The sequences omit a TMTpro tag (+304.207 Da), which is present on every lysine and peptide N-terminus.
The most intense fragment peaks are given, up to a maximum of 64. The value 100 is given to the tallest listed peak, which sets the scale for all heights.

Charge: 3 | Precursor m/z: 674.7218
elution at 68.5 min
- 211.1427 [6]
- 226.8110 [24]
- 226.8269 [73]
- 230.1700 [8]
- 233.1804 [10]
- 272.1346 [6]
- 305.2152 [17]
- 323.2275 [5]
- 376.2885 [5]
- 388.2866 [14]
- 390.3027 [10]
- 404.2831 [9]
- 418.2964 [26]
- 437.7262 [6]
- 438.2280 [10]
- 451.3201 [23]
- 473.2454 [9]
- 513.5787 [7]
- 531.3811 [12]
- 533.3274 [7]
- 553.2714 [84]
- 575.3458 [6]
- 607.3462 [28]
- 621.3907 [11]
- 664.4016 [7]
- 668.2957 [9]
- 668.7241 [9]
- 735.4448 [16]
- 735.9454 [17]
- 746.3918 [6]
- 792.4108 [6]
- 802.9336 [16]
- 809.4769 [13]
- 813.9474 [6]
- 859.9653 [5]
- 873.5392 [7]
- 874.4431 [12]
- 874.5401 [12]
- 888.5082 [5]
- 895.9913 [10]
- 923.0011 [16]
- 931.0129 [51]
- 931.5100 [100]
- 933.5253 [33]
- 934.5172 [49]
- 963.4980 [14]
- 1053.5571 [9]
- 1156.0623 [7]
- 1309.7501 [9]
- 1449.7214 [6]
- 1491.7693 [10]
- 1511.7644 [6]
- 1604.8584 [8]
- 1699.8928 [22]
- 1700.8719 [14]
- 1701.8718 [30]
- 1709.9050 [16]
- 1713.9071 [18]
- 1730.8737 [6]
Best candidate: LIYDKIDYTNR - 99%
Mods: only the fixed ones
Precursor error: -0.3 ppm
Share of listed intensity explained: 30%
Protein's organism: Bdellovibrio bacteriovorus
Order taken from the database: Y3-D4, Y8-R11
Peak labels: 272.1346: y2-NH3 | 305.2152: whole tag | 390.3027: a1 | 418.2964: b1 | 531.3811: b2 | 553.2714: y4 | 607.3462: y7++ | 621.3907: b5++ | 668.2957: y5 | 668.7241: precursor-H2O+++ | 735.4448: b7++ | 735.9454: b7++ 13C | 746.3918: y9++ | 802.9336: y10++ | 809.4769: b4 | 1491.7693: y9 | 1604.8584: y10

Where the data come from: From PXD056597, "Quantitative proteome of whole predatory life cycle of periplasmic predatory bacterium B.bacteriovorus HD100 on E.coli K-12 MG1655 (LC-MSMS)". Source organism: Bdellovibrio bacteriovorus HD100. Recorded for this sample: strain: HD100 and K-12 MG1655; material: cell pellet; genotype: wild type; medium: Ca/HEPES buffer. The protein sample was treated with trypsin for digestion. The mass spectrometer was Orbitrap Fusion Lumos.